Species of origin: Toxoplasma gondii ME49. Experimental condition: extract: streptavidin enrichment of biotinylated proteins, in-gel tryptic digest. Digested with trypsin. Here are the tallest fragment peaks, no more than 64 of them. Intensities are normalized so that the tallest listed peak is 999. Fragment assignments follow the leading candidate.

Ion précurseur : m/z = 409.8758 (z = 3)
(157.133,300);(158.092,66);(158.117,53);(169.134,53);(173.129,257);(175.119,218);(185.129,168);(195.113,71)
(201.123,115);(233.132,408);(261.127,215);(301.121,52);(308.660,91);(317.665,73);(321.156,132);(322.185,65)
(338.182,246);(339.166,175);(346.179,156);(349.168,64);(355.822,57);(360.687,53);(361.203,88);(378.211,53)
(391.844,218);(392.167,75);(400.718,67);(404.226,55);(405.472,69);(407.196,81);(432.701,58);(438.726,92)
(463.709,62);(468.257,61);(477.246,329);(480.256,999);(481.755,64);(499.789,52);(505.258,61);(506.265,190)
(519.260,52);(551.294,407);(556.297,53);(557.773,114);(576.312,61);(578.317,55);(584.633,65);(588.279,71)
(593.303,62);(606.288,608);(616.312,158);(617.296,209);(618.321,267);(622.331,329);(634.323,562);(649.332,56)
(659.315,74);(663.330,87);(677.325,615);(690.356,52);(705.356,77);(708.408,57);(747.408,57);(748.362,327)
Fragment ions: y4 (480.256), b7 (677.325), b6 (606.288), y5 (551.294), b5 (477.246), y6 (622.331), b8 (748.362), y2 (338.182), y1 (175.119), b7++ (339.166), y2-NH3 (321.156), b7-H2O (659.315), b6-H2O (588.279), y1-NH3 (158.092), a7 (649.332)
Peptide call: KGGYAEAAAAYR - secure
Mods: none
Matched intensity: 45%
Bond coverage: 6 of 11
Neutral mass: 1226.606 Da